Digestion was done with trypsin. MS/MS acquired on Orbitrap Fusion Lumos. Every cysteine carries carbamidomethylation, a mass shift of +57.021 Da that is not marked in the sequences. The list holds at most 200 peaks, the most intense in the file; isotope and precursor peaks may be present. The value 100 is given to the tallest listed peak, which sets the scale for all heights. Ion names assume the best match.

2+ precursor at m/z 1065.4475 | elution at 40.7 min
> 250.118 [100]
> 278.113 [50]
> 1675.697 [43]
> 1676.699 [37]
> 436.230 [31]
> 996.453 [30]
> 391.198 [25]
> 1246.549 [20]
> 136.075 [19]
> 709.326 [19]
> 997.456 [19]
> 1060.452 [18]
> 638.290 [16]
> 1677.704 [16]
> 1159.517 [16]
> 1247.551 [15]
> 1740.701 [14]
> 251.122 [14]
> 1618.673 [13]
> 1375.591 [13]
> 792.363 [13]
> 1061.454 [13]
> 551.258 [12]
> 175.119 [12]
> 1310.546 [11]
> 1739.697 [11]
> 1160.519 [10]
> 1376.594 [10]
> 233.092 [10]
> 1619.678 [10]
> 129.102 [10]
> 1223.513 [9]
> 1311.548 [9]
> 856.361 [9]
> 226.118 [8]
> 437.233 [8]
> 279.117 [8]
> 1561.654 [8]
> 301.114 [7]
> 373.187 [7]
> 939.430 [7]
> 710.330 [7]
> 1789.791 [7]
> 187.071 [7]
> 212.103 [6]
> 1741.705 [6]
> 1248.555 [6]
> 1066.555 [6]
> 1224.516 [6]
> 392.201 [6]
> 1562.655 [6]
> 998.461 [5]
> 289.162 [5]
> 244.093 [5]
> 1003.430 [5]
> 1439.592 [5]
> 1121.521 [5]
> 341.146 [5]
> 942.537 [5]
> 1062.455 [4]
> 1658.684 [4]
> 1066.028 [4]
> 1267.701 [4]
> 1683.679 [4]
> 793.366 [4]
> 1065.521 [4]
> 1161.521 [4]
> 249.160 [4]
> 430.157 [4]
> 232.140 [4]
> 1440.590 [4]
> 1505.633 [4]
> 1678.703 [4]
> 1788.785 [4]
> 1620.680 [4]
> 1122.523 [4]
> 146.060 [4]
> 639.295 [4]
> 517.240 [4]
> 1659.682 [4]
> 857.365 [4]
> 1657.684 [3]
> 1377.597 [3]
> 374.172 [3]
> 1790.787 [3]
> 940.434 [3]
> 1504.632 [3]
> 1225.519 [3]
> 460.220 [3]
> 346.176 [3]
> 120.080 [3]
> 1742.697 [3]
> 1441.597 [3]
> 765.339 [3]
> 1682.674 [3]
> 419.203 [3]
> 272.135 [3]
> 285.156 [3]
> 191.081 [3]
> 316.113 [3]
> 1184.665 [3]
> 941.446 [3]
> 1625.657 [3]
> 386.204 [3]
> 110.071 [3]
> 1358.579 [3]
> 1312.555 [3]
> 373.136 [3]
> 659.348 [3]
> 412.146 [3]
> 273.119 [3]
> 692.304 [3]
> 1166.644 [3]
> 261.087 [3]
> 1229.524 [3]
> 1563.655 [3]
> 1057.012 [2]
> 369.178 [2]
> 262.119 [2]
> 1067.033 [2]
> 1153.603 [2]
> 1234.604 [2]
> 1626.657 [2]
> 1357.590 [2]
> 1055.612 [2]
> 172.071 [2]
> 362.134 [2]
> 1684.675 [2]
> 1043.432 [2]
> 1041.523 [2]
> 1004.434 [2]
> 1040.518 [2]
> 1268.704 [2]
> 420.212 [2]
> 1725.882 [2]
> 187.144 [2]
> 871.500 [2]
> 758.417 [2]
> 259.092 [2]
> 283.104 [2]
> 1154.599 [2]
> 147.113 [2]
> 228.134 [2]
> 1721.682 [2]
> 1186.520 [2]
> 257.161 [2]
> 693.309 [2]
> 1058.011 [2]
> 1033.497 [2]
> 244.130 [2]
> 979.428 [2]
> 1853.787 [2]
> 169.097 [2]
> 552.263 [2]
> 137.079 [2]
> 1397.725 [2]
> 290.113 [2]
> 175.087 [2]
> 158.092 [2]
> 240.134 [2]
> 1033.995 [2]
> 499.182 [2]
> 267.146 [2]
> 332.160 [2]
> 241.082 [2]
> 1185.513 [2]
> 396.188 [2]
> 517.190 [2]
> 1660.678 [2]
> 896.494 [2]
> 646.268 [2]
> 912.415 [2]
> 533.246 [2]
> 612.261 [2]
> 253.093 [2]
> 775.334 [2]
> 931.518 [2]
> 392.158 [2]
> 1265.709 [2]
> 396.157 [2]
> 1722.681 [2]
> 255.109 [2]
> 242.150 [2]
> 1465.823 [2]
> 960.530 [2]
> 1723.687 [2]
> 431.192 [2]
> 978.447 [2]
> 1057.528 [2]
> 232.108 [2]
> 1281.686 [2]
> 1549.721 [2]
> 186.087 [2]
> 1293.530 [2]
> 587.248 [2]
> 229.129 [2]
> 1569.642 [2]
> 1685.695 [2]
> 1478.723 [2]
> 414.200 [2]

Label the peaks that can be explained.
a2 at 250.118 | b2 at 278.113 | y16-64 at 1675.697 | y16-64 iso1 at 1676.699 | y3 at 436.230 | y9-64 at 996.453 | b3 at 391.198 | y11-64 at 1246.549 | Imm-Y at 136.075 | y6 at 709.326 | y9-64 iso1 at 997.456 | y9 at 1060.452 | y5 at 638.290 | y16-64 iso2 at 1677.704 | y10-64 at 1159.517 | y11-64 iso1 at 1247.551 | y16 iso1 at 1740.701 | a2 iso1 at 251.122 | y15-64 at 1618.673 | y12-64 at 1375.591 | y7-64 at 792.363 | y9 iso1 at 1061.454 | y4 at 551.258 | y1 at 175.119 | y11 at 1310.546 | y16 at 1739.697 | y10-64 iso1 at 1160.519 | y12-64 iso1 at 1376.594 | y15-64 iso1 at 1619.678 | y10 at 1223.513 | y11 iso1 at 1311.548 | y7 at 856.361 | y3 iso1 at 437.233 | b2 iso1 at 279.117 | y14-64 at 1561.654 | internal GGGE at 301.114 | b3-18 at 373.187 | y8-64 at 939.430 | y6 iso1 at 710.330 | y17-64 iso1 at 1789.791 | internal GE at 187.071 | y16 iso2 at 1741.705 | y11-64 iso2 at 1248.555 | y10 iso1 at 1224.516 | b3 iso1 at 392.201 | y14-64 iso1 at 1562.655 | y9-64 iso2 at 998.461 | y2 at 289.162 | internal GGE at 244.093 | y8 at 1003.430 | y12 at 1439.592 | y9 iso2 at 1062.455 | y15 iso1 at 1683.679 | y7-64 iso1 at 793.366 | y10-64 iso2 at 1161.521 | y12 iso1 at 1440.590 | y13-64 iso1 at 1505.633 | y16-64 iso3 at 1678.703 | y17-64 at 1788.785 | y15-64 iso2 at 1620.680 | y5 iso1 at 639.295 | y7 iso1 at 857.365 | y12-64 iso2 at 1377.597 | b3-17 at 374.172 | y17-64 iso2 at 1790.787 | y8-64 iso1 at 940.434 | y13-64 at 1504.632 | y10 iso2 at 1225.519 | Imm-F at 120.080 | y16 iso3 at 1742.697 | y12 iso2 at 1441.597 | y15 at 1682.674 | y3-17 at 419.203 | y2-17 at 272.135 | internal IGGG at 285.156 | internal GEE at 316.113 | y14 at 1625.657 | y11 iso2 at 1312.555 | internal GGEE at 373.136 | y6-17 at 692.304 | b2-17 at 261.087 | y14-64 iso2 at 1563.655 | internal FN at 262.119 | y14 iso1 at 1626.657 | internal GGG at 172.071 | y15 iso2 at 1684.675 | y9-17 at 1043.432 | y8 iso1 at 1004.434 | internal EE at 259.092 | internal IGG at 228.134 | y16-18 at 1721.682 | y6-17 iso1 at 693.309 | y4 iso1 at 552.263 | Imm-Y iso1 at 137.079 | y1-17 at 158.092 | internal EE-18 at 241.082 | y4-18 at 533.246 | y10^2+ at 612.261 | y16-18 iso1 at 1722.681 | y16-18 iso2 at 1723.687 | b4-17 at 431.192 | y11-17 at 1293.530

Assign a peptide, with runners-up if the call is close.
- NYIGGGEESYGFM(ox)ASDFNR | almost certain, 99%
Probably mixed in: TIKDENVM(ox)ELALVENIQR (2+), giving y5 at 659.348 | y6 at 758.417 | y7 at 871.500 | y8 at 942.537 | y10 at 1184.665